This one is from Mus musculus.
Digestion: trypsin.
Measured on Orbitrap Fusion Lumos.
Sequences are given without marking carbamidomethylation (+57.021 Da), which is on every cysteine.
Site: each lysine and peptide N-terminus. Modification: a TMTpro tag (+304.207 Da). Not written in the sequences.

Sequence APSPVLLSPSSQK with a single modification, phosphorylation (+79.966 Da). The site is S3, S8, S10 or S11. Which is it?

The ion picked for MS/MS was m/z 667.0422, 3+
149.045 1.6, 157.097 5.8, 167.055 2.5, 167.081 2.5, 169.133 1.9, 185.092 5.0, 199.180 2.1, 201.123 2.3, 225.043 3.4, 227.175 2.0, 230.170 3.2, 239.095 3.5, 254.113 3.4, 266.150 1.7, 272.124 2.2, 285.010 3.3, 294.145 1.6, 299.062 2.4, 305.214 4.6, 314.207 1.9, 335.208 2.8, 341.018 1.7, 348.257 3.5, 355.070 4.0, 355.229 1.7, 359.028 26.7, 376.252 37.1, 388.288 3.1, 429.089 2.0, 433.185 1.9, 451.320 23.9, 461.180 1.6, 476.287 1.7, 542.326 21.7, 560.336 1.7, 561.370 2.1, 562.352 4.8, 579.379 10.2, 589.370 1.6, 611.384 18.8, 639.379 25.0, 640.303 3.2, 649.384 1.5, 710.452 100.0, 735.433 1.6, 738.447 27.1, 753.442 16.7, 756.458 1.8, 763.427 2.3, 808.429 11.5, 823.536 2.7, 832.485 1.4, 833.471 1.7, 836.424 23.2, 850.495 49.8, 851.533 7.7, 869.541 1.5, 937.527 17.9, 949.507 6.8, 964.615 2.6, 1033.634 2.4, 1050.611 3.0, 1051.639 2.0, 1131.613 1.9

S3, not S8, is consistent with b5 at 836.424, y6 at 937.527 and b6 at 949.507. Take b5 at 836.424, y5 at 850.495 and y6 at 937.527: this evidence fits S3 and not S10. ion(s): b5 at 836.424, y5 at 850.495 and y6 at 937.527 | fits: S3 | does not fit: S11. Answer: S3 (APS[+79.9663]PVLLSPSSQK).

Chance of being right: 99%
Fragment matches: 157.097 [int(SP-CO)], 167.081 [int(SP-H2O)], 185.092 [int(SP)], 199.180 [int(LL-CO)], 201.123 [int(LS)], 227.175 [int(LL)], 254.113 [int(SPS-H2O)], 272.124 [int(SPS)], 305.214 [tag ion], 314.207 [int(LLS)], 348.257 [a1], 376.252 [b1], 451.320 [y1], 461.180 [int(PS[+79.9663]PV)], 542.326 [b3-H3PO4], 561.370 [y2-H2O], 562.352 [y2-NH3], 579.379 [y2], 639.379 [b4-H3PO4], 640.303 [b3], 649.384 [y3-NH3], 735.433 [y4-H2O], 738.447 [b5-H3PO4], 753.442 [y4], 808.429 [a5], 832.485 [y5-H2O], 833.471 [y5-NH3], 836.424 [b5], 850.495 [y5], 851.533 [b6-H3PO4], 937.527 [y6], 949.507 [b6], 964.615 [b7-H3PO4], 1050.611 [y7], 1051.639 [b8-H3PO4], 1131.613 [b8-H2O]